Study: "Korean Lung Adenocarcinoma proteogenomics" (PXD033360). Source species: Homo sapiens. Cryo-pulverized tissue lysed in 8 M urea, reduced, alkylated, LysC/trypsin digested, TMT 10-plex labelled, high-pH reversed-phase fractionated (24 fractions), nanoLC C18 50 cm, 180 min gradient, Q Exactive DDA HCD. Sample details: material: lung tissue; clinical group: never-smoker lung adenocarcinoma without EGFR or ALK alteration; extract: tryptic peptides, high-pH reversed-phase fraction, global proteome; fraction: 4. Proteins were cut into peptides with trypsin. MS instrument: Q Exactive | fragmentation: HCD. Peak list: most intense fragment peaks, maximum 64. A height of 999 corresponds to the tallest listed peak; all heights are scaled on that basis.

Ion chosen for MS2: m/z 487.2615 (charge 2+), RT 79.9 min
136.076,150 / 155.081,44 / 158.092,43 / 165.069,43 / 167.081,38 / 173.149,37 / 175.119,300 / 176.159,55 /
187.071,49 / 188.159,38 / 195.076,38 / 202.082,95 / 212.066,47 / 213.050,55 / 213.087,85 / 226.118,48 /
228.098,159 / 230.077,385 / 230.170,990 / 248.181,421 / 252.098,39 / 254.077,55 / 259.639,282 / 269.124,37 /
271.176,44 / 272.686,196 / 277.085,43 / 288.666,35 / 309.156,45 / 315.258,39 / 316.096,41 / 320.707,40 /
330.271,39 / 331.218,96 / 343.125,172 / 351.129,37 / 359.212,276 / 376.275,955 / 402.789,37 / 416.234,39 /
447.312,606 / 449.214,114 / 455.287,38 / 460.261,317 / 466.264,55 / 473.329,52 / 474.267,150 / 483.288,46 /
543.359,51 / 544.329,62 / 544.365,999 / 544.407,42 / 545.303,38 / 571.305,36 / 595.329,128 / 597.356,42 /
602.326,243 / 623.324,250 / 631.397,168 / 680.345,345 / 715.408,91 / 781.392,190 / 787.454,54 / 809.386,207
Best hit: [Acetyl]-ANDSPAK[TMT6plex]
Conf.: firm, 98%
Monoisotopic mass: 972.5079 Da; Matched intensity: 41%; Bond coverage: 5 of 6; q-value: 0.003; Protein match: Mitogen-activated protein kinase kinase kinase kinase 4 (MAP4K4, O95819); Residues: 2-8; Taxon: Homo sapiens; Measured neutral mass: 972.508 Da; Stretches of unproven order: A1-N2
Fragment matches:
- b2, 228.098
- cleaved tag, 230.170
- b3, 343.125
- y1, 376.275
- y2, 447.312
- y3, 544.365
- y4, 631.397